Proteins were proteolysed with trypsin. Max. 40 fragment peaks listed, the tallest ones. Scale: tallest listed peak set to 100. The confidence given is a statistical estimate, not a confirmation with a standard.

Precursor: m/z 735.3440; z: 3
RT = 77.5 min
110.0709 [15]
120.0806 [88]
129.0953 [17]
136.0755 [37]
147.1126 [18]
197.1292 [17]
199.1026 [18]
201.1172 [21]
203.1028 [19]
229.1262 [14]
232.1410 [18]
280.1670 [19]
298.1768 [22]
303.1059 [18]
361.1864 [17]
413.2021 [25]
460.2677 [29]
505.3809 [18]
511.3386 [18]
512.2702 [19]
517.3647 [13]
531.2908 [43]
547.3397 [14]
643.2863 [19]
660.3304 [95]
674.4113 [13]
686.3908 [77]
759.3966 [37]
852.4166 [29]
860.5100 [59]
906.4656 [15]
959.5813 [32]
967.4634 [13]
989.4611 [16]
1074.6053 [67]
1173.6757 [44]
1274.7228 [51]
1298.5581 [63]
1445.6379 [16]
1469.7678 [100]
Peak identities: 232.1410 y2; 361.1864 y3; 531.2908 y5; 660.3304 y6; 759.3966 y7; 906.4656 y8; 303.1059 b2; 852.4166 b7; 967.4634 b8; 1298.5581 b11; 1445.6379 b12; 110.0709 imm H; 120.0806 imm F
Candidate sequences: {"(ac)-MEVVTHIDESDFVEAVEGR": "near certain, 99%"}
Mass error: -0.1 ppm
Explained intensity: 36%
Bond coverage: 9 of 18
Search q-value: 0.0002
Observed mass: 2203.010 Da
Order not fixed by the main ion series: M1-E2, V3-I7, E9-D11, A15-V16, G18-R19